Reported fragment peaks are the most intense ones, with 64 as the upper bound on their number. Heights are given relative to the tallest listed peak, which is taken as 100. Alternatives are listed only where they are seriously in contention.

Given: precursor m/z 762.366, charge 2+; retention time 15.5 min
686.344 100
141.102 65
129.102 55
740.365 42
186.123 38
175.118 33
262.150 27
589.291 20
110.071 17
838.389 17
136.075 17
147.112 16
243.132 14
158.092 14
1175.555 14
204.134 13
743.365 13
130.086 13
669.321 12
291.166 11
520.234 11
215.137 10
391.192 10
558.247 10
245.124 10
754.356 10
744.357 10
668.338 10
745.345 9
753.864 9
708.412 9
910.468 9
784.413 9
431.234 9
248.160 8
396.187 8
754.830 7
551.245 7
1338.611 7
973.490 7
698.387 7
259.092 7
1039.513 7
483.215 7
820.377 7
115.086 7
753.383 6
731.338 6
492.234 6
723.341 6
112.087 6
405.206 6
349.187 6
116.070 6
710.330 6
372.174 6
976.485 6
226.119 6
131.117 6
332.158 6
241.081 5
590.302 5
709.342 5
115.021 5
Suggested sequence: (cam)-KYSDSSLPPSNSGK (weak, 60%); else K(cam)YSDSSLPPSNSGK (very weak, 30%)
Localization is not certain.
From protein: AT-rich interactive domain-containing protein 2 (ARID2, Q68CP9)
Neutral mass: 1522.717 Da
Ion assignments for the first candidate:
129.102	y1-H2O
130.086	y1-NH3
136.075	immonium Y
147.112	y1
186.123	b1
204.134	y2
291.166	y3
332.158	b2-NH3
349.187	b2
396.187	PPSN internal
405.206	y4
483.215	PPSNS internal
492.234	y5
551.245	b4
589.291	y6
668.338	y7-H2O
669.321	y7-NH3
686.344	y7
820.377	b7-H2O
838.389	b7
973.490	y10
1175.555	y12
1338.611	y13

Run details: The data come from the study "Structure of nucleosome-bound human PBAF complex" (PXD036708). The sample was sourced from Homo sapiens. Conditions of this sample: strain: Expi293F; material: purified recombinant PBAF complex bound to acetylated nucleosome; treatment: DSS cross-linking with ADP-BeF3. Proteolysis was carried out with trypsin. Fragmentation: HCD; instrument: Q Exactive.